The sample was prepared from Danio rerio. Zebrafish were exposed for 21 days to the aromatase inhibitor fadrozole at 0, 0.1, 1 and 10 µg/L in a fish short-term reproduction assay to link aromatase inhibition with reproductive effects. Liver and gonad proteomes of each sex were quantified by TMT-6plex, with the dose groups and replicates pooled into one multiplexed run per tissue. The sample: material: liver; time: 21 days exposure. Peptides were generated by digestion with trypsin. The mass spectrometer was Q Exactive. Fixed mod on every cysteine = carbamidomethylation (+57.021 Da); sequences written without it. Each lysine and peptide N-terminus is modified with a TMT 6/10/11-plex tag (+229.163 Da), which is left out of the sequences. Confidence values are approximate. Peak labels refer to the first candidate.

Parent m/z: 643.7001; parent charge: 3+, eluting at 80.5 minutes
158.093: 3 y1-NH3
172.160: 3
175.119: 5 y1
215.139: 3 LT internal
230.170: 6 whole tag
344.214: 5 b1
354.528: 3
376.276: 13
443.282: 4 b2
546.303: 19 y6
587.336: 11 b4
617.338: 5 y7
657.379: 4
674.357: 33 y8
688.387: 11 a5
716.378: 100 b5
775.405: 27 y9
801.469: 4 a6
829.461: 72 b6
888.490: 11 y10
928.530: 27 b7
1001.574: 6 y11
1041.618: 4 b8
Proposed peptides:
1) NVSGELVLLTGAGSGIGR - 99%
Mods: only the fixed ones | Theoretical neutral mass: 1928.0894 Da | Intensity explained: 94% | Cleavages seen: 12 of 17 | From protein: Epidermal retinol dehydrogenase 2 (sdr16c5b, Q7SZ49) | Taxon: Danio rerio | Precursor neutral mass: 1928.078 Da